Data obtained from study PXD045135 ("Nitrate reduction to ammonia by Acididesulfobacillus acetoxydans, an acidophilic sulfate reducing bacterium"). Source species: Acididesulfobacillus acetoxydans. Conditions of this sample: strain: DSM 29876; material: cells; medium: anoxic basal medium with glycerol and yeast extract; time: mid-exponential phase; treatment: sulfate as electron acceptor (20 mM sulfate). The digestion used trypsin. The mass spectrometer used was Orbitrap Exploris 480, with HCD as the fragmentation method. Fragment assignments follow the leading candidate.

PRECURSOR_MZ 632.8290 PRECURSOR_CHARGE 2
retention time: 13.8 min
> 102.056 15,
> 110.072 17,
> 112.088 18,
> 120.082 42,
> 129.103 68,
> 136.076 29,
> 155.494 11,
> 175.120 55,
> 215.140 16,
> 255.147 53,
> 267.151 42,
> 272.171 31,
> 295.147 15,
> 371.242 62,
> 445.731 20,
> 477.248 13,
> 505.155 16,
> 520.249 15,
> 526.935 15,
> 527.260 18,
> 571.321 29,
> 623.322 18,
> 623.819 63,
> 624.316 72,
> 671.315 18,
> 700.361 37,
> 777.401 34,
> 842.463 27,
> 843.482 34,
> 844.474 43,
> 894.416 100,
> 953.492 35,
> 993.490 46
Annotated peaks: 102.056 imm. E; 112.088 imm. R-NH3; 120.082 imm. F; 175.120 y1; 255.147 y2-NH3; 267.151 a2; 272.171 y2; 295.147 b2; 371.242 y3; 477.248 y8-NH3++; 571.321 y5; 623.819 precursor-H2O++; 624.316 precursor-NH3++; 700.361 y6; 894.416 b7; 953.492 y8-NH3; 993.490 b8
Assignment: FFNREAEVPR (99%)
Chemical formula: C57H85N17O16 | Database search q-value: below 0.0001 | Neutral mass: 1263.643 Da | Residues the ladder does not order: N3-R4, A6-E7